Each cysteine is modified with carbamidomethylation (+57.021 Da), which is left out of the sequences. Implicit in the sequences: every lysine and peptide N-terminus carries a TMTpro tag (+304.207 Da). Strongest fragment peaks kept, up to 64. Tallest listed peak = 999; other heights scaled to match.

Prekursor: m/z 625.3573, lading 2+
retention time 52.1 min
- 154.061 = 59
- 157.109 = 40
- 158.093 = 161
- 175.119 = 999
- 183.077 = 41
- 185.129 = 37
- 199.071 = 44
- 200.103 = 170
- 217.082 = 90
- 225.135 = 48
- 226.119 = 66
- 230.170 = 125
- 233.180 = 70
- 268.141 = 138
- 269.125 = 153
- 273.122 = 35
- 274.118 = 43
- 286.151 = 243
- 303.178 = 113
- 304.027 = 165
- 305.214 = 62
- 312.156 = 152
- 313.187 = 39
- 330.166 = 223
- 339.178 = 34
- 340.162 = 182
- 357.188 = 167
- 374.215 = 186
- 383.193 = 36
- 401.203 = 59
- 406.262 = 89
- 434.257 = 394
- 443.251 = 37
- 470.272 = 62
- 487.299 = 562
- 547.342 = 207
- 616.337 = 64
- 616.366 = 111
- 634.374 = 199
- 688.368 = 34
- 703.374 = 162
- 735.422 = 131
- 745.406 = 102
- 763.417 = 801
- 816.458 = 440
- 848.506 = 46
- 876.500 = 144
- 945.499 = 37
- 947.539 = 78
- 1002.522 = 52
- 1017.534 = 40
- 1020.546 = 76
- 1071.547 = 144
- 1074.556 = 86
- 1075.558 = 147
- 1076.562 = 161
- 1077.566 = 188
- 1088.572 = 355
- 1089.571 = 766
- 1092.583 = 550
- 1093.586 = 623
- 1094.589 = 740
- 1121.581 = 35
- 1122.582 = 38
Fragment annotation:
m/z 175.119: y1
m/z 303.178: y2
m/z 374.215: y3
m/z 487.299: y4
m/z 616.337: y5
m/z 703.374: y6
m/z 816.458: y7
m/z 434.257: b1
m/z 547.342: b2
m/z 634.374: b3
m/z 763.417: b4
m/z 876.500: b5
m/z 947.539: b6
m/z 157.109: y1-H2O
m/z 158.093: y1-NH3
m/z 286.151: y2-NH3
m/z 357.188: y3-NH3
m/z 470.272: y4-NH3
m/z 616.366: b3-H2O
m/z 745.406: b4-H2O
m/z 406.262: a1
m/z 735.422: a4
m/z 848.506: a5
m/z 185.129: int IA
m/z 199.071: int SE-H2O
m/z 200.103: int AQ
m/z 217.082: int SE
m/z 312.156: int LSE-H2O
m/z 313.187: int IAQ
m/z 330.166: int LSE
m/z 401.203: int SEIA
m/z 443.251: int LSEI
m/z 305.214: cleaved tag
Peptide: ELSEIAQR [99%]
Mods: only the fixed ones; Monoisotopic mass: 1248.6999 Da; Explained intensity: 55%; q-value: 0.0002; From protein: Fructose-bisphosphate aldolase B (Aldob, P00884); Neutral mass: 1248.700 Da; Residues whose order the peaks leave open: none

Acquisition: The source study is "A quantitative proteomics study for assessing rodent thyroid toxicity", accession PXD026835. Sample from Rattus norvegicus. Sample conditions: strain: Wistar (RjHan:WI), male; material: liver; fraction: 1. For digestion, trypsin was used. Mass spectrometer Q Exactive HF, fragmentation HCD.